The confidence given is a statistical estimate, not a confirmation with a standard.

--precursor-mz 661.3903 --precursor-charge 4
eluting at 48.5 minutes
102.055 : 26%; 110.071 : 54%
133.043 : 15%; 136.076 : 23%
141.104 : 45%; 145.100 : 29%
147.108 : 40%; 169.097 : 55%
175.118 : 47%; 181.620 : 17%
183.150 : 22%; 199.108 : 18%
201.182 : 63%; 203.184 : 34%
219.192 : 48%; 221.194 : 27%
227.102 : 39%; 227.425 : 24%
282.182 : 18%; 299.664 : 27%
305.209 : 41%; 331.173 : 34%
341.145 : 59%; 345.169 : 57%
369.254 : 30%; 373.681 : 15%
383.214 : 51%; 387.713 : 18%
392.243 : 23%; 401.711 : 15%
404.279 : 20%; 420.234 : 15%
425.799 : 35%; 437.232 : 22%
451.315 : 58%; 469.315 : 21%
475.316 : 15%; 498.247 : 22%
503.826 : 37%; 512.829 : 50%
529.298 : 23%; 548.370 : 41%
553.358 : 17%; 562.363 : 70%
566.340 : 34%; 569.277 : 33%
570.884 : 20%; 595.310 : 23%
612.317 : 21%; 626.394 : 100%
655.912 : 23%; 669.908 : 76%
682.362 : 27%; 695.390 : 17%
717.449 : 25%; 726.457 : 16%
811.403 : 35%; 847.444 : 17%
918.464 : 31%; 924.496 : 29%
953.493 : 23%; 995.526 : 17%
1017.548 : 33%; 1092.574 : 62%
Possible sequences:
1. [+304.2054]-K[+304.2054]ISSVQSIVPALEIAN[+0.9840]AHR (99%)
Calculated mass: 2641.5377 Da | Precursor mass error: -2.1 ppm | Bonds covered: 17 of 18 | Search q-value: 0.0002 | Measured neutral mass: 2641.532 Da | Residues whose order the peaks leave open: A17-H18
Peak identities: 626.394 [b6^2], 669.908 [b7^2], 562.363 [b5^2], 1092.574 [y10], 169.097 [PA internal], 110.071 [H immonium], 383.214 [y3], 512.829 [b4^2], 175.118 [y1], 305.209 [tag ion], 503.826 [b4-18^2], 425.799 [b2^2], 811.403 [y7], 569.277 [y5], 369.254 [b1^2], 924.496 [y8], 682.362 [y6], 102.055 [E immonium], 717.449 [b8-18^2], 498.247 [y4], 469.315 [b3^2], 282.182 [PAL internal], 553.358 [b5-18^2], 995.526 [y9], 726.457 [b8^2]

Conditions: The sample was sourced from Capra hircus. Recorded for this sample: strain: Anhui white goat; material: ovary; itraq mix: prepubertal and pubertal ovaries. Proteolysis: trypsin. MS instrument: Q Exactive HF.